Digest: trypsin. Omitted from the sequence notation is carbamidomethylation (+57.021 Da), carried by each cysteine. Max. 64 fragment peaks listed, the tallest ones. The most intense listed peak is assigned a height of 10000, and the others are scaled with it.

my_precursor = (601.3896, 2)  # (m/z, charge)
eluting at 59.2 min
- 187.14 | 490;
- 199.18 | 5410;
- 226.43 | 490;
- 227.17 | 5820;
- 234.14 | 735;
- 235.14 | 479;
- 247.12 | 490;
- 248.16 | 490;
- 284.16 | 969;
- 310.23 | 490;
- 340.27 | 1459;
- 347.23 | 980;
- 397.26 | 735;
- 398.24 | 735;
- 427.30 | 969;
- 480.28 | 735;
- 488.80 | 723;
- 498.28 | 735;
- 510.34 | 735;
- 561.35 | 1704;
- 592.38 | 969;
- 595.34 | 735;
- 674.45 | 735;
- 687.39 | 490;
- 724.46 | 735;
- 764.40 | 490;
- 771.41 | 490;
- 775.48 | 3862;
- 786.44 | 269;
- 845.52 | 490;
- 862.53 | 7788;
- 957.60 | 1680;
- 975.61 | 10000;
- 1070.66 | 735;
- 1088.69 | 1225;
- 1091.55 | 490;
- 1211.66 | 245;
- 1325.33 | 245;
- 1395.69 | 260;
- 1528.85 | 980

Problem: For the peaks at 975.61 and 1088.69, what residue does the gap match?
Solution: The gap is 113.08, which matches leucine or isoleucine (L/I), residue mass 113.08.

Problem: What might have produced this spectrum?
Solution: LLLSTLTLLSK
Estimated confidence: secure

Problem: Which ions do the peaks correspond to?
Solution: {"234.14": "y2", "347.23": "y3", "561.35": "y5", "674.45": "y6", "862.53": "y8", "975.61": "y9", "1088.69": "y10", "227.17": "b2", "957.60": "y9-18", "1070.66": "y10-18", "510.34": "b5-18", "724.46": "b7-18", "199.18": "a2", "592.38": "parent-18^2+"}

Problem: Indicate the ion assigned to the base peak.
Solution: The ion y9 gives the peak at m/z 975.61; it corresponds to the last 9 residues (LSTLTLLSK), charge 1+.

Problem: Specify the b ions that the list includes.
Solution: b2.

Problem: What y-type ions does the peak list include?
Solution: y2, y3, y5, y6, y8, y9 and y10.

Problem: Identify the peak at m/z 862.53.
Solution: Ion: y8. m/z: 862.53. Corresponds to the last 8 residues (STLTLLSK), charge 1+.